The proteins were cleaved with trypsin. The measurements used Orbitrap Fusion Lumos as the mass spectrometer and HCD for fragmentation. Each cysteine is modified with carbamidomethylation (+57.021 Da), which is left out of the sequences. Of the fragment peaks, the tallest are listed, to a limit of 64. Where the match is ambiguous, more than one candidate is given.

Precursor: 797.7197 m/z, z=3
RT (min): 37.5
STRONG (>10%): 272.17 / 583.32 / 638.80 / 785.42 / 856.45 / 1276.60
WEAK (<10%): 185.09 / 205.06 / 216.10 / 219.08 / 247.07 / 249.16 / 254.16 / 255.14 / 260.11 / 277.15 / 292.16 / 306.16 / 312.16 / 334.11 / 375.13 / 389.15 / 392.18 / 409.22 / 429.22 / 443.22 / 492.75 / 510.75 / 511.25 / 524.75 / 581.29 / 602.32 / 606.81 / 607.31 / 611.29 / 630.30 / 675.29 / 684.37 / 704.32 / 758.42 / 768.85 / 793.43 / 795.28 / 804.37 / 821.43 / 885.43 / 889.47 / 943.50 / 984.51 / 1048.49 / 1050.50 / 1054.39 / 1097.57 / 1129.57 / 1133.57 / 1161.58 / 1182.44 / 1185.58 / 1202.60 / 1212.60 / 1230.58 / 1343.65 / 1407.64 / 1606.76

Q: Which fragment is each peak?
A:
272.17 → y(2) +PR
583.32 → y(5) +PVD
292.16 → y(5)++
684.37 → y(6) +T
785.42 → y(7) +T
856.45 → y(8) +A
984.51 → y(9) +Q
1230.58 → y(11) +DM
1343.65 → y(12) +L
205.06 → b(2) +M[Oxidation]G
334.11 → b(3) +E
675.29 → b(6) +GQR
885.43 → b(8) +PI
443.22 → b(8)++
1048.49 → b(9) +Y
524.75 → b(9)++
1161.58 → b(10) +L
581.29 → b(10)++
1276.60 → b(11) +D
638.80 → b(11)++
1407.64 → b(12) +M
704.32 → b(12)++
254.16 → y(2)-H2O
255.14 → y(2)-NH3
611.29 → b(6)-CH4SO
821.43 → b(8)-CH4SO
1212.60 → b(11)-CH4SO
1133.57 → a(10)
219.08 → int. DM-CO
247.07 → int. DM
249.16 → int. IY-CO
260.11 → int. MQ
277.15 → int. IY
312.16 → int. PVD
375.13 → int. DMQ
392.18 → int. YLD
602.32 → int. PIYLD

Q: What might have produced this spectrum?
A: M[Oxidation]GEGQRPIYLDMQATTPVDPR [0.99]